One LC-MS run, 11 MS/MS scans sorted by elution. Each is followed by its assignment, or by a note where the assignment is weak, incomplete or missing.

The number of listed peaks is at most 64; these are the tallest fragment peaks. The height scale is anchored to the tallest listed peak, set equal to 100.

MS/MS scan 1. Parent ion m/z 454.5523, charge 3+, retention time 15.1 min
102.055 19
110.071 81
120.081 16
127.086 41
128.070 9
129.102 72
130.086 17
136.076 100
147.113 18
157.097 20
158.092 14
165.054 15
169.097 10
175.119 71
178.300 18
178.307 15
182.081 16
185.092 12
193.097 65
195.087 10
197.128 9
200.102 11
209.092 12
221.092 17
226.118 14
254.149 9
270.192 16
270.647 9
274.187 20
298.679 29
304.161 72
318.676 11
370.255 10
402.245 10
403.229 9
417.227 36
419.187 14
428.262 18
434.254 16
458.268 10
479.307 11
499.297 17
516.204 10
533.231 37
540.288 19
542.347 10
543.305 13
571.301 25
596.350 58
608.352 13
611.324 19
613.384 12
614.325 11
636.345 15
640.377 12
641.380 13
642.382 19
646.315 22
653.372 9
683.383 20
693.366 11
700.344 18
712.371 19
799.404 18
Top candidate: GYVGDASTAHEVR
Conf.: very high
Modified residues: none; Molecular formula: C57H88N18O21; Matched intensity: 34%; Protein's organism: Scylla paramamosain; Neutral mass: 1360.635 Da; Order taken from the database: G1-Y2, V3-A6
Ions assigned: y1 (175.119), y2 (274.187), y3 (403.229), y4 (540.288), y4^2+ (270.647), y5 (611.324), y6 (712.371), y7 (799.404), b2 (221.092), y1-NH3 (158.092), a2 (193.097), imm E (102.055), imm H (110.071), imm Y (136.076)

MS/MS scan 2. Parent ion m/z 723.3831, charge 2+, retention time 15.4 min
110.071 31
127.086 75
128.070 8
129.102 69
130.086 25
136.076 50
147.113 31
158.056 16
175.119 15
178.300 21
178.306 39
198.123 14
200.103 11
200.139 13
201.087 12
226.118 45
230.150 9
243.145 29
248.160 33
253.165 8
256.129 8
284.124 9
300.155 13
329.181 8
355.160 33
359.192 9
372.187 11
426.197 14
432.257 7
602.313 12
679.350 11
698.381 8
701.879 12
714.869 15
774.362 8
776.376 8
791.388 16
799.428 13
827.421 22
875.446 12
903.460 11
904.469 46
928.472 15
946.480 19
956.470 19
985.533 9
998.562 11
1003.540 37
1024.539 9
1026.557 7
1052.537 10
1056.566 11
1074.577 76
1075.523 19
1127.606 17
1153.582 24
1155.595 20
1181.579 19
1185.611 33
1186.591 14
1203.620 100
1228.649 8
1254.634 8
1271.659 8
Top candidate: AK(+43.01)EAVIREEETK
Conf.: moderate
Next best: (+43.01)-AKEAVIREEETK (very low)
Localization is not certain.
Protein's organism: Scylla paramamosain; Neutral mass: 1444.752 Da
Ions assigned (first sequence): y1 (147.113), y2 (248.160), y6 (791.388), y7 (904.469), y8 (1003.540), y9 (1074.577), y10 (1203.620), y10^2+ (602.313), b2 (243.145), b3 (372.187), y1-H2O (129.102), y1-NH3 (130.086), y2-H2O (230.150), y3-H2O (359.192), y6-NH3 (774.362), y8-H2O (985.533), y9-H2O (1056.566), y10-H2O (1185.611), y10-NH3 (1186.591), y11-NH3^2+ (679.350), b2-NH3 (226.118), b3-NH3 (355.160), b4-NH3 (426.197), b9-NH3 (1052.537), b10-NH3 (1181.579), precursor-NH3^2+ (714.869), internal-EA (201.087), internal-EAV (300.155)

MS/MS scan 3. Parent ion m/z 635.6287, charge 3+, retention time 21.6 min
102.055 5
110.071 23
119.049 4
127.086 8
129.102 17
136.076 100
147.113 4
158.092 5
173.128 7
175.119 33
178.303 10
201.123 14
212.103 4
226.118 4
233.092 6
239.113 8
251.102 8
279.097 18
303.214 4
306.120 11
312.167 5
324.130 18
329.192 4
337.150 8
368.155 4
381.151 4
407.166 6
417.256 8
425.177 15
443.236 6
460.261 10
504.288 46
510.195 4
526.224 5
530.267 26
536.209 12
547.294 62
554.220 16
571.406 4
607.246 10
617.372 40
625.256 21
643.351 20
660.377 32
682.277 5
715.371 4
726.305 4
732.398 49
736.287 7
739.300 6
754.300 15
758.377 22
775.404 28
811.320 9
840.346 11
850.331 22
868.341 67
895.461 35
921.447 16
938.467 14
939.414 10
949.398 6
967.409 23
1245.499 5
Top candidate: GEHTEAEGGVYDISNK(+43.01)R
Conf.: high
Modified residues: carbamylation on K16; Molecular formula: C78H121N25O31; Matched intensity: 73%; Neutral mass: 1903.864 Da; Order taken from the database: G1-H3, N15-K16
Ions assigned: y1 (175.119), y3 (460.261), y4 (547.294), y5 (660.377), y6 (775.404), y7 (938.467), b3 (324.130), b4 (425.177), b5 (554.220), b6 (625.256), b7 (754.300), b8 (811.320), b9 (868.341), b10 (967.409), b12 (1245.499), y1-NH3 (158.092), y2-NH3 (329.192), y3-NH3 (443.236), y4-NH3 (530.267), y5-NH3 (643.351), y6-NH3 (758.377), y7-NH3 (921.447), b3-H2O (306.120), b4-H2O (407.166), b5-H2O (536.209), b6-H2O (607.246), b7-H2O (736.287), b9-H2O (850.331), b10-H2O (949.398), a5 (526.224), a7 (726.305), a9 (840.346), a10 (939.414), internal-IS-CO (173.128), internal-IS (201.123), internal-HT (239.113), internal-YD-CO (251.102), internal-YD (279.097), internal-EHT (368.155), imm E (102.055), imm H (110.071), imm Y (136.076)

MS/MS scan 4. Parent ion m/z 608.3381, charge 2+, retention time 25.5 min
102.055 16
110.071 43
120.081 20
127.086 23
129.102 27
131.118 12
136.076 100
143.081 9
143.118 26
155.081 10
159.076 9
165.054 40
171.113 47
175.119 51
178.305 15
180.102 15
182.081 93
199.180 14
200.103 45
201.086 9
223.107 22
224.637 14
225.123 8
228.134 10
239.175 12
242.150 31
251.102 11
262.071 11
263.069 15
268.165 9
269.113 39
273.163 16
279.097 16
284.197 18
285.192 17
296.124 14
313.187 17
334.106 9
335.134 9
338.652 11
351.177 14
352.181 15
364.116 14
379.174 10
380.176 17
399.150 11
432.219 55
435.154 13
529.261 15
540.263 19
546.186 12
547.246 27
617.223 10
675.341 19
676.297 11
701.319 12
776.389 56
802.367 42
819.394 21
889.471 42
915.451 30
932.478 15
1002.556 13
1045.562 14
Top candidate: VAIITK(+43.01)DGAER
Conf.: moderate
Neutral mass: 1214.662 Da
Ions assigned: y1 (175.119), y4 (432.219), y5 (547.246), y7 (819.394), y8 (932.478), y9 (1045.562), b2 (171.113), b3 (284.197), y6-NH3 (701.319), y7-NH3 (802.367), y8-NH3 (915.451), a2 (143.118), imm E (102.055)

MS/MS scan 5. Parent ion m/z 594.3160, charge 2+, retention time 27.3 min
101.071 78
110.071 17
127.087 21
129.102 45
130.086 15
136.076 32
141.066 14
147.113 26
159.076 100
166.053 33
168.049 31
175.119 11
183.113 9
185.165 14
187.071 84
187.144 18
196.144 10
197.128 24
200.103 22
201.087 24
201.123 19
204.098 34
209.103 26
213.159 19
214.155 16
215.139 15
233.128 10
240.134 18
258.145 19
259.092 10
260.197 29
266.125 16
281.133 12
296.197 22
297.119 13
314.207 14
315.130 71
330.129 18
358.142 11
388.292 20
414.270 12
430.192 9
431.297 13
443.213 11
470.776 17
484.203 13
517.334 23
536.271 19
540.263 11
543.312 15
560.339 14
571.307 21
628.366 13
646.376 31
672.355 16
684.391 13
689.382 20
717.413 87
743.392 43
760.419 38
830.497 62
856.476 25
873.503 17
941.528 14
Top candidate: DAQLAEEK(+43.01)LK
Conf.: high
Modified residues: carbamylation on K8; Molecular formula: C50H86N14O19; Matched intensity: 45%; Protein's organism: Scylla paramamosain; Neutral mass: 1186.617 Da; Order taken from the database: D1-A2
Ions assigned: y1 (147.113), y2 (260.197), y3 (431.297), y4 (560.339), y5 (689.382), y6 (760.419), y7 (873.503), b2 (187.071), b3 (315.130), y1-H2O (129.102), y1-NH3 (130.086), y3-NH3 (414.270), y4-NH3 (543.312), y5-NH3 (672.355), y6-NH3 (743.392), y7-NH3 (856.476), b3-H2O (297.119), a2 (159.076), internal-AEE (330.129), internal-EEK(+43.01) (430.192), internal-LAEE (443.213), imm Q (101.071)

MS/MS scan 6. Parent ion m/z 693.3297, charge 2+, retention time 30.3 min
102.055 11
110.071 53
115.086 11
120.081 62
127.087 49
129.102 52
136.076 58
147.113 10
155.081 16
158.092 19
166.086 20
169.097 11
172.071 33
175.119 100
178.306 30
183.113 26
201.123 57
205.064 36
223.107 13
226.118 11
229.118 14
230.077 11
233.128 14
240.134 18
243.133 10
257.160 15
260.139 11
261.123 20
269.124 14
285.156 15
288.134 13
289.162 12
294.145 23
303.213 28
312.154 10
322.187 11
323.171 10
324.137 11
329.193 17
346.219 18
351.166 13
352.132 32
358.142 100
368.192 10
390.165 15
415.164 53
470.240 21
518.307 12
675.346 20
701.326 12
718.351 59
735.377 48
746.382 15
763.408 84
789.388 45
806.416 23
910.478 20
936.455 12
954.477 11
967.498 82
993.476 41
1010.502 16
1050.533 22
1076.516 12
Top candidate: EVM(+15.99)GFAPYEK(+43.01)R
Conf.: high
Modified residues: oxidation on M3 and carbamylation on K10; Molecular formula: C61H92N16O19S; Matched intensity: 51%; Protein's organism: Scylla paramamosain; Neutral mass: 1384.645 Da; Order taken from the database: E1-V2, G4-F5, P7-E9
Ions assigned: y1 (175.119), y2 (346.219), y5 (735.377), y5^2+ (368.192), y6 (806.416), y8 (1010.502), b2 (229.118), y1-NH3 (158.092), y2-NH3 (329.193), y5-NH3 (718.351), y6-NH3 (789.388), y7-NH3 (936.455), y8-NH3 (993.476), b3-CH4SO (312.154), b3-H2O (358.142), b4-H2O (415.164), a1 (102.055), a2 (201.123), internal-AP (169.097), internal-M(+15.99)G (205.064), internal-PY-CO (233.128), internal-PY (261.123), internal-M(+15.99)GF (352.132), internal-PYE (390.165), imm F (120.081), imm Y (136.076)

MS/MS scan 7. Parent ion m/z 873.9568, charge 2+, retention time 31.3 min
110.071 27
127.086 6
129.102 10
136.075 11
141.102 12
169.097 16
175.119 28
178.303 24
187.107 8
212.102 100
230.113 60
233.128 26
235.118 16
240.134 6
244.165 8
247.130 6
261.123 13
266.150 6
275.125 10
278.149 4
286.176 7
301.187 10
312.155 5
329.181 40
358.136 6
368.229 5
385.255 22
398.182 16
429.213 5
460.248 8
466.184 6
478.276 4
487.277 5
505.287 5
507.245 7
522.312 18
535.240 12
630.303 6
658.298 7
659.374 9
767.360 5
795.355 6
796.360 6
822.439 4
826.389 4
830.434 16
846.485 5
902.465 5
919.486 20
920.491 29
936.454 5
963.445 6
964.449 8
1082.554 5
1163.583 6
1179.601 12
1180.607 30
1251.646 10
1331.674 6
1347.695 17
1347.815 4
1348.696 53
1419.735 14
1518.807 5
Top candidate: (+43.01)-SVVAPAPYPYHHPLR
Conf.: high
Modified residues: carbamylation on the N-terminus; Molecular formula: C82H119N23O20; Matched intensity: 64%; Protein's organism: Scylla paramamosain; Neutral mass: 1745.899 Da; Order taken from the database: S1-V2, P5-A6, P13-L14
Ions assigned: y1 (175.119), y3 (385.255), y4 (522.312), y5 (659.374), y6 (822.439), y7 (919.486), y7^2+ (460.248), y8 (1082.554), y9 (1179.601), y11 (1347.695), b2 (230.113), b3 (329.181), y3-NH3 (368.229), y4-NH3 (505.287), y7-NH3 (902.465), b2-H2O (212.102), a3 (301.187), internal-AP-CO (141.102), internal-AP (169.097), internal-PY-CO (233.128), internal-HP (235.118), internal-APA (240.134), internal-HH-CO (247.130), internal-PY (261.123), internal-PAP (266.150), internal-HH (275.125), internal-PYH (398.182), internal-PAPY (429.213), internal-PYHH (535.240), internal-PYPYH (658.298), internal-PYPYHH (795.355), imm H (110.071), imm Y (136.075)

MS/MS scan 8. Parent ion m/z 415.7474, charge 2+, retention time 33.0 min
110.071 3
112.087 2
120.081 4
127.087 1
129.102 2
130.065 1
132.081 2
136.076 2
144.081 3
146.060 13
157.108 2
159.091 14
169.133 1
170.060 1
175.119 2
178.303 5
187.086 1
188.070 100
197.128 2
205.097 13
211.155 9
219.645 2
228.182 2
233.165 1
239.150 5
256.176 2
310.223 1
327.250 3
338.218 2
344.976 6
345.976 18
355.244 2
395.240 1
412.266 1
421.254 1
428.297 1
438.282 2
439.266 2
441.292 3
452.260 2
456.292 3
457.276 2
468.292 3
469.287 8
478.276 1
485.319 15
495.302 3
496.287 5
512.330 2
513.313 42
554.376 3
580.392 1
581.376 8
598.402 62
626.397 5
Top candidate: RVVTGIW
Conf.: very high
Modified residues: none; Molecular formula: C39H63N11O9; Matched intensity: 46%; Protein's organism: Scylla paramamosain; Neutral mass: 829.480 Da; Order taken from the database: R1-V2
Ions assigned: y1 (205.097), b2 (256.176), b3 (355.244), b4 (456.292), b5 (513.313), b6 (626.397), y1-H2O (187.086), b2-NH3 (239.150), b3-NH3 (338.218), b4-H2O (438.282), b4-NH3 (439.266), b4-H2O^2+ (219.645), b5-H2O (495.302), b5-NH3 (496.287), a2 (228.182), a3 (327.250), a4 (428.297), a5 (485.319), a6 (598.402), imm R-NH3 (112.087), imm W (159.091)

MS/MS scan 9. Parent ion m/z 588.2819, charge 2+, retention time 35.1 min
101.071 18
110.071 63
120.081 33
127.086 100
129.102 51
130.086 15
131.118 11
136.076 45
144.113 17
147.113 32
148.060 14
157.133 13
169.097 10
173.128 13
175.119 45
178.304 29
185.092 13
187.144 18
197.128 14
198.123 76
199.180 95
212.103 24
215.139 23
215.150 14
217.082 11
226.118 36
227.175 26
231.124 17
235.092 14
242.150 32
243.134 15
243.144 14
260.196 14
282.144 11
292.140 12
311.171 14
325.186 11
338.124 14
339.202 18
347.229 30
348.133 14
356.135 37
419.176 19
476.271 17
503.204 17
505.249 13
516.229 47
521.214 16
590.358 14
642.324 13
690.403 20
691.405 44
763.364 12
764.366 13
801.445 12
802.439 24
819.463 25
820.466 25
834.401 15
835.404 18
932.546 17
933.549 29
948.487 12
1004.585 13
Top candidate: QLSYPAPPSSE
Conf.: high
Modified residues: none; Molecular formula: C52H78N12O19; Matched intensity: 15%; Protein's organism: Scylla paramamosain; Neutral mass: 1174.549 Da; Order taken from the database: Q1-L2, S3-A6, P8-S9
Ions assigned: y1 (148.060), y2 (235.092), y4 (419.176), y5 (516.229), b2 (242.150), y2-H2O (217.082), b3-H2O (311.171), b6-H2O (642.324), a1 (101.071), imm Y (136.076)

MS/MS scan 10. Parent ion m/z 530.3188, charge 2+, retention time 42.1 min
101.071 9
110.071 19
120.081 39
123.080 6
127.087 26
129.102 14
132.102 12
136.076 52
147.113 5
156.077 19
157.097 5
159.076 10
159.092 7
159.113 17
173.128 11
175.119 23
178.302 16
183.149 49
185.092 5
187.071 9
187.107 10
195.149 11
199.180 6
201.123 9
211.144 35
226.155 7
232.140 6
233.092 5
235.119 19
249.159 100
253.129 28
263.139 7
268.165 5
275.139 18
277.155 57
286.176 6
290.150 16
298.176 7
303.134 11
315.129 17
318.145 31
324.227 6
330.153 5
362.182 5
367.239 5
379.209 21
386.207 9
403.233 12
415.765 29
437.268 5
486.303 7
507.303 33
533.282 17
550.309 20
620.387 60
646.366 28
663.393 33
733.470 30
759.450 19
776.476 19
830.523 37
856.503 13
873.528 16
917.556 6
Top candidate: VSPLIK(+43.01)FGR
Conf.: moderate
Next best: (+43.01)-VSPLIKFGR (very low)
Localization is not certain.
Protein's organism: Scylla paramamosain; Neutral mass: 1058.623 Da
Ions assigned (first sequence): y1 (175.119), y2 (232.140), y3 (379.209), y4 (550.309), y5 (663.393), y6 (776.476), y7 (873.528), y7^2+ (437.268), b2 (187.107), y3-NH3 (362.182), y4-NH3 (533.282), y5-NH3 (646.366), y6-NH3 (759.450), y7-NH3 (856.503), a2 (159.113), internal-SPL (298.176), internal-PLI (324.227), imm F (120.081)

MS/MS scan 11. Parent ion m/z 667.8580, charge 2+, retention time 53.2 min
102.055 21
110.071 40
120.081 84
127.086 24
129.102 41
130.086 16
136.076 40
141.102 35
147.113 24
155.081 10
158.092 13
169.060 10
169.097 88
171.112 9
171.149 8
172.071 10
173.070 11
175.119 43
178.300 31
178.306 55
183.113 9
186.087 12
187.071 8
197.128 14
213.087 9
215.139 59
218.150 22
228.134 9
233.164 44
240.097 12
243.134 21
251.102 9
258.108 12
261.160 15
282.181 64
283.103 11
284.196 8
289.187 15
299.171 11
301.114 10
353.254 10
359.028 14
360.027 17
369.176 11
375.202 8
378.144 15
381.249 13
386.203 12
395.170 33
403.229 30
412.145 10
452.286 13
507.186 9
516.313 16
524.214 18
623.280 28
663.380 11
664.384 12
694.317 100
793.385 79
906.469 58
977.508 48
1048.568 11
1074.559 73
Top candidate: FLPALVAVEGM(+31.99)R
Conf.: high
Modified residues: dioxidation on M11; Molecular formula: C60H99N15O17S; Matched intensity: 57%; Neutral mass: 1333.701 Da; Order taken from the database: F1-L2, G10-M11
Ions assigned: y1 (175.119), y3 (395.170), y4 (524.214), y5 (623.280), y6 (694.317), y7 (793.385), y8 (906.469), y9 (977.508), y10 (1074.559), b2 (261.160), y1-NH3 (158.092), y3-NH3 (378.144), y4-NH3 (507.186), a2 (233.164), internal-PA-CO (141.102), internal-EG-H2O (169.060), internal-PA (169.097), internal-VA (171.112), internal-EG (187.071), internal-LPA (282.181), internal-ALV (284.196), internal-PALV (381.249), internal-PALVA (452.286), imm E (102.055), imm F (120.081)

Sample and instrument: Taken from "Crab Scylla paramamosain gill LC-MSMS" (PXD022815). The sample derives from Scylla paramamosain. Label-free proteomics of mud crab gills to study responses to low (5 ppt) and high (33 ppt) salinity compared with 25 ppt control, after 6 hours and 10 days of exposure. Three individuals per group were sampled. The proteins had been digested by trypsin. MS/MS on Orbitrap Fusion Lumos, fragmentation by HCD.